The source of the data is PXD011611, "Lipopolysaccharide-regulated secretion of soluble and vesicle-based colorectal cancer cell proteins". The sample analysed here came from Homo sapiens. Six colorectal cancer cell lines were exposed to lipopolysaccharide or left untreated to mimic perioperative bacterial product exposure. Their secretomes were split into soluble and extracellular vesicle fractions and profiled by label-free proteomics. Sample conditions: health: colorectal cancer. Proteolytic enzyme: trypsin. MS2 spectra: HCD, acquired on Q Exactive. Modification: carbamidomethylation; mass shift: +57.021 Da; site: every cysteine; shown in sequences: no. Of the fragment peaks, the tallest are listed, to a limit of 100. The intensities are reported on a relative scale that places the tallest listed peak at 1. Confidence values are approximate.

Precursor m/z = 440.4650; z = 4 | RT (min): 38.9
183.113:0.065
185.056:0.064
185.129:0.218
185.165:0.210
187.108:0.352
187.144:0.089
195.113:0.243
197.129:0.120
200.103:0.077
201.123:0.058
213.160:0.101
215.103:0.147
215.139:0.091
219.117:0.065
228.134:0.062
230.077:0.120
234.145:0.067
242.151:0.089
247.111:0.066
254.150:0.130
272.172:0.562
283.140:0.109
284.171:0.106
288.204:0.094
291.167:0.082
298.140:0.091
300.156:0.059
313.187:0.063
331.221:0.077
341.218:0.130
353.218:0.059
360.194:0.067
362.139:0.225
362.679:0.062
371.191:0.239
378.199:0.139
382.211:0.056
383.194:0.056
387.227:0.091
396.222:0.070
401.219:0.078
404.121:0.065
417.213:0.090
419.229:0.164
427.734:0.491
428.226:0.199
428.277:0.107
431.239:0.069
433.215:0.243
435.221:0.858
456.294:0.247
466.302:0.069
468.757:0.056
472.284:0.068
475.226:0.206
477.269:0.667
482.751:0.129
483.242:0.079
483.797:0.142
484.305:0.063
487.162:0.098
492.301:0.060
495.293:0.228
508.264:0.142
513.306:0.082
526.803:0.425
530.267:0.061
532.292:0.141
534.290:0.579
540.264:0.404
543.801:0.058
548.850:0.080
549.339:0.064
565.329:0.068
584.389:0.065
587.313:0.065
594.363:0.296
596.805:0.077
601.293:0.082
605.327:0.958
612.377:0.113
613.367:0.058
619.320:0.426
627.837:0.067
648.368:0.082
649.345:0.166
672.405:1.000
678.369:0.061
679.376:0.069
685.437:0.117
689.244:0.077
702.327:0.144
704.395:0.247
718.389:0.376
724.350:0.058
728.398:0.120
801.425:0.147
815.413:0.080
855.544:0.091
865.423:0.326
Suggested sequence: DCGATW[Oxidation]VVLGHSERR (probable)
Share of listed intensity explained: 17%
Bonds covered: 7 of 14
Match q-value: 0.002
Source protein: Triosephosphate isomerase (TPI1, P60174)
Residues: 86-100
Species: Homo sapiens
Annotated peaks: 331.22 is y2+, 371.19 is y6++, 427.73 is y7++, 477.27 is y8++, 526.80 is y9++, 627.84 is y10++, 678.37 is y11++, 404.12 is b4+, 530.27 is y4-NH3+, 724.35 is y6-NH3+, 362.68 is y6-NH3++, 468.76 is y8-NH3++, 619.32 is y10-NH3++, 487.16 is b5-H2O+, 689.24 is b6-H2O+